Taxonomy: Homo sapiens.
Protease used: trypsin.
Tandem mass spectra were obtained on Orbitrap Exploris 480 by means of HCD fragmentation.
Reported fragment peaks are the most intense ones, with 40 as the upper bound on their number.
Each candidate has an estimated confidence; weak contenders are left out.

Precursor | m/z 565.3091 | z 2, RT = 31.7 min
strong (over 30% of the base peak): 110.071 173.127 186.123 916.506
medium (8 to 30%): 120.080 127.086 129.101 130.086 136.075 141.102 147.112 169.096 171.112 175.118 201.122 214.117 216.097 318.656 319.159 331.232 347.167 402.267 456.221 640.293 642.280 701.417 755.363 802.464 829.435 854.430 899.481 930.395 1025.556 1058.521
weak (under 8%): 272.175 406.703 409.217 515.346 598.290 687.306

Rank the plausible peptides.
NVNTGELAAIK (0.99)

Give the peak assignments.
y1 +K 147.112, y3 +AI 331.232, y4 +A 402.267, y7 +GEL 701.417, y8 +T 802.464, y9 +N 916.506, b2 +NV 214.117, y1-H2O 129.101, y1-NH3 130.086, y9-NH3 899.481, a2 186.123

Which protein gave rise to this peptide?
Mitogen-activated protein kinase kinase kinase kinase 3 (MAP4K3, Q8IVH8), residues 35 to 45.

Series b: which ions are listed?
b2.